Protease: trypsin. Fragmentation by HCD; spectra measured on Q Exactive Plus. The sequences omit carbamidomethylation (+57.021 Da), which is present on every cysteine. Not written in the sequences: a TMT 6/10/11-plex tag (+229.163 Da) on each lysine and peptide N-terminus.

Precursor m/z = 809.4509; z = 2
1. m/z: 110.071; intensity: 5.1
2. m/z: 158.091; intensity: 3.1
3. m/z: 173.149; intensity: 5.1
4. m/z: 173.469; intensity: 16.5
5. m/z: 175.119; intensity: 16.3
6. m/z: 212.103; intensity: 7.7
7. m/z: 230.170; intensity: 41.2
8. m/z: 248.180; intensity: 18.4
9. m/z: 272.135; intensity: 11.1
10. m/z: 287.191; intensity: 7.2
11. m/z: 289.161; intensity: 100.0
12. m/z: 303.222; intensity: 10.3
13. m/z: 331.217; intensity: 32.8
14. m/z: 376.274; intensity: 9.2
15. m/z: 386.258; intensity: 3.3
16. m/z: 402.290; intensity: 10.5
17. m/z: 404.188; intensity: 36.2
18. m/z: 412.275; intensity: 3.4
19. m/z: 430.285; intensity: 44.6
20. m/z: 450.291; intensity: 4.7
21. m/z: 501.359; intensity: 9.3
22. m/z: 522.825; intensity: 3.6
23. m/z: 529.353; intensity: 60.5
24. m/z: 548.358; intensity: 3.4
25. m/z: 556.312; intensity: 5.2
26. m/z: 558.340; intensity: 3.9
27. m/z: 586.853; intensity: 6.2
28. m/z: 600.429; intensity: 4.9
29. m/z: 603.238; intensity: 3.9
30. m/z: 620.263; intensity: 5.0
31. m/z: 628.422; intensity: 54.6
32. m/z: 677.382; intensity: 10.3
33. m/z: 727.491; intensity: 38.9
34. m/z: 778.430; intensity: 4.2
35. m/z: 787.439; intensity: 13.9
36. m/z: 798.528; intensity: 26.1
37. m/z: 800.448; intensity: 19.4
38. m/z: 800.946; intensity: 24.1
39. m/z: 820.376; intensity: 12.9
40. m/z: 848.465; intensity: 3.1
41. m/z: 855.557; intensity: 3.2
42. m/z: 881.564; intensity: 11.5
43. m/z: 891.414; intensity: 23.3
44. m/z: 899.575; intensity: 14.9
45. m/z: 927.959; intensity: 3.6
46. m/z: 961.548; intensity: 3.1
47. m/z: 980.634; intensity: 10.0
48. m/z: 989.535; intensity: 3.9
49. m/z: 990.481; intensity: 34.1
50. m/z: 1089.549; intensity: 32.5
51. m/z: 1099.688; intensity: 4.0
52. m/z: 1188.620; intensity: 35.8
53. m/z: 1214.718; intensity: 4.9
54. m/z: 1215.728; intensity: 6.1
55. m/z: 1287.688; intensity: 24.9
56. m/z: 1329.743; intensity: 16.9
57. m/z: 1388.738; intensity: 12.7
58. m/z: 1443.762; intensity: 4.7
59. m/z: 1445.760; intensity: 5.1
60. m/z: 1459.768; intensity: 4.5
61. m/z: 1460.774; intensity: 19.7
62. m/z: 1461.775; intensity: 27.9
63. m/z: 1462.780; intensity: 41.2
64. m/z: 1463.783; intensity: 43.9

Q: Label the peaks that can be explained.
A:
- 158.09: y1-NH3
- 175.12: y1
- 230.17: whole tag
- 272.14: y2-NH3
- 289.16: y2
- 303.22: a1
- 331.22: b1
- 402.29: a2
- 404.19: y3
- 412.28: b2-H2O
- 430.29: b2
- 501.36: a3
- 529.35: b3
- 600.43: a4
- 603.24: y5-NH3
- 620.26: y5
- 628.42: b4
- 727.49: b5
- 798.53: b6
- 800.45: parent-H2O++
- 800.95: parent-NH3++
- 820.38: y7
- 881.56: b7-H2O
- 891.41: y8
- 899.58: b7
- 980.63: b8-H2O
- 990.48: y9
- 1089.55: y10
- 1099.69: b9
- 1188.62: y11
- 1214.72: b10
- 1215.73: b10 13C
- 1287.69: y12
- 1329.74: b11

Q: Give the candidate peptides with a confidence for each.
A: TVVVVATVTDDNR (0.99)